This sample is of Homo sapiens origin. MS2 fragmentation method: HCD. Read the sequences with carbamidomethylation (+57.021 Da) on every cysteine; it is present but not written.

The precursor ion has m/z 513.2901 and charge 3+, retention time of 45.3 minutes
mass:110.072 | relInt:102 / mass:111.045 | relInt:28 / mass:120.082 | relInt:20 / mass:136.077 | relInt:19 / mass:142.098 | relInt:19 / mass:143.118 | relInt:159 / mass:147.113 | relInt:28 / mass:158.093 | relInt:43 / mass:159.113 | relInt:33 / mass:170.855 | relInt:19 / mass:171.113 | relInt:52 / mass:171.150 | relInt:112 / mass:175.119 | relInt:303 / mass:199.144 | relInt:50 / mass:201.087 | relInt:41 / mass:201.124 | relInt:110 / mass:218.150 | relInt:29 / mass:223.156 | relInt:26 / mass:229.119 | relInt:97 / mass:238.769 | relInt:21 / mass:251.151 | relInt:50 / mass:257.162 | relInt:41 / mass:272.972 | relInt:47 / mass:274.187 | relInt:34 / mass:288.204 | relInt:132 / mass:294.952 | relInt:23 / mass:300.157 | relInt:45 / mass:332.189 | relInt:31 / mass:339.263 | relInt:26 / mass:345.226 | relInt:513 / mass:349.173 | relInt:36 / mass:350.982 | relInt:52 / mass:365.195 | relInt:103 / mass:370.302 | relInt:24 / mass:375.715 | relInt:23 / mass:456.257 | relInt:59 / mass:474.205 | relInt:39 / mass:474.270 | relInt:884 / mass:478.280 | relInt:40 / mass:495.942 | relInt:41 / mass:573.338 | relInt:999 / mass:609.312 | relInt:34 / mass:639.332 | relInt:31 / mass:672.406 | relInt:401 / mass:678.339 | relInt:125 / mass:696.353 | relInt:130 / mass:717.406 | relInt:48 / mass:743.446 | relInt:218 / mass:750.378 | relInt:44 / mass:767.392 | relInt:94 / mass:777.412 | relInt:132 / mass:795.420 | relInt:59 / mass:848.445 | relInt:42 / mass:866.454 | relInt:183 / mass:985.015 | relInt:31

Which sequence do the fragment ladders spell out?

The uncharged mass of the precursor at m/z 513.2901 (3+) is 1536.848 Da.

With water plus a proton (19.018) as the starting point, the y ladder from the C-terminus reads:
y1 175.119: +156.101 = R
y2 274.187: +99.068 = V
y3 345.226: +71.039 = A
y4 474.270: +129.044 = E
y5 573.338: +99.068 = V
y6 672.406: +99.068 = V
y7 743.446: +71.040 = A
Interval from the last y ion to the full peptide (MH+): 794.41 = a gap of unknown composition

b series | from N-terminus | start H+ (1.007):
b 365.195: +364.188 = a gap of unknown composition
b 478.280: +113.085 = L/I
b 696.353: +218.073 = a gap that fits A + M(+15.99), or M + S (order open)
b 795.420: +99.067 = V
b 866.454: +71.034 = A

Together the steps give [364.188 Da]L[218.073 Da]VAVVEAVR, with each open stretch written as its mass. I and L are not distinguished.

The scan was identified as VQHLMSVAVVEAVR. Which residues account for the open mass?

VQH weighs 364.186, for the gap of 364.188.
MS weighs 218.073, for the gap of 218.073.
Total: 1536.845 Da calculated, 1536.848 Da from the precursor.

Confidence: firm, 99%
Fragment matches:
Imm-H 110.072
internal VA-CO 143.118
y1-NH3+ 158.093
internal VA 171.113
internal VV-CO 171.150
y1+ 175.119
internal VV 199.144
internal EA 201.087
internal VE-CO 201.124
internal HL-CO 223.156
internal VE 229.119
internal HL 251.151
y2-NH3+ 257.162
y2+ 274.187
internal VEA 300.157
y3+ 345.226
b3+ 365.195
y4-H2O+ 456.257
y4+ 474.270
b4+ 478.280
y5+ 573.338
y6+ 672.406
b6-H2O+ 678.339
b6+ 696.353
y7+ 743.446
b7-H2O+ 777.412
b7+ 795.420
b8-H2O+ 848.445
b8+ 866.454